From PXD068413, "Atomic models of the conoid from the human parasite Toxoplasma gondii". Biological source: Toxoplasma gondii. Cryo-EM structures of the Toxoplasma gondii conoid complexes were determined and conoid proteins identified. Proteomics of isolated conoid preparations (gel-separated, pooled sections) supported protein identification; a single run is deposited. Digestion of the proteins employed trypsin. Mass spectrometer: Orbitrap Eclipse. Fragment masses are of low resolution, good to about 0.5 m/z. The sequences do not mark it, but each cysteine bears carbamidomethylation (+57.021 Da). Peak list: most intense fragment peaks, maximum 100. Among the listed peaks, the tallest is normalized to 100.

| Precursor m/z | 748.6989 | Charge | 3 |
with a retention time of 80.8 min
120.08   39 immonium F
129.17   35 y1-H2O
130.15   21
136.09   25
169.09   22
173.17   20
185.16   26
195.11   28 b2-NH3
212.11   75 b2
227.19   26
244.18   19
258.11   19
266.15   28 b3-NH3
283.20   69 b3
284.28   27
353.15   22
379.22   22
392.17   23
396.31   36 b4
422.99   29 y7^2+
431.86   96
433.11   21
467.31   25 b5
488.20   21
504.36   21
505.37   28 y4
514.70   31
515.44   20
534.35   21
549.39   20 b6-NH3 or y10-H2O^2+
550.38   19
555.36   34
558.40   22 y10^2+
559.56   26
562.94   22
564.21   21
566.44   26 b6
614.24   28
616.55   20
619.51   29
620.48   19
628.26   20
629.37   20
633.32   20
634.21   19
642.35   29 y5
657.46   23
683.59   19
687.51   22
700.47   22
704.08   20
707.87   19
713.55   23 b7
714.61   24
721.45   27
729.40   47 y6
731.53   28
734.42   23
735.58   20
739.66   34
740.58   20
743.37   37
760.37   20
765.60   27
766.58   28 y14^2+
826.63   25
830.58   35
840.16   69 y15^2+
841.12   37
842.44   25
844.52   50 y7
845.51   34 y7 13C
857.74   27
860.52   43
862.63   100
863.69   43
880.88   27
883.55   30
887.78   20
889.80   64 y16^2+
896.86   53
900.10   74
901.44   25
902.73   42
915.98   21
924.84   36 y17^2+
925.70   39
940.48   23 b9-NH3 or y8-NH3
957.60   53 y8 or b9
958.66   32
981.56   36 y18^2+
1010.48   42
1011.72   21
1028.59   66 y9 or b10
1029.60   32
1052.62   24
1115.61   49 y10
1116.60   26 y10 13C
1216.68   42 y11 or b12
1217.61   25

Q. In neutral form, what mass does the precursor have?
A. Subtract 1.00728 from the m/z and multiply the result by 3: 2243.075 Da.

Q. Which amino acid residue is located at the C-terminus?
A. Lysine, symbol K.

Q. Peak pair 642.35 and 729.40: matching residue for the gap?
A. The gap equals 87.05 and corresponds to serine (S), which has a residue mass of 87.03.

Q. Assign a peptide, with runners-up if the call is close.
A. NPAIAVFDEATSALDSHTEQK
Assignment confidence: 99%

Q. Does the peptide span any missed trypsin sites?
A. Missed cleavages: none.

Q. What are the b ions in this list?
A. b2, b3, b4, b5, b6 and b7.

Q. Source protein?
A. ABC transporter ATM1 (TGME49_269000, S8EXU2), residues 1031 to 1051.

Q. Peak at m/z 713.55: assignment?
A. That peak, m/z 713.55, is b7: the first 7 residues (NPAIAVF), charge 1+.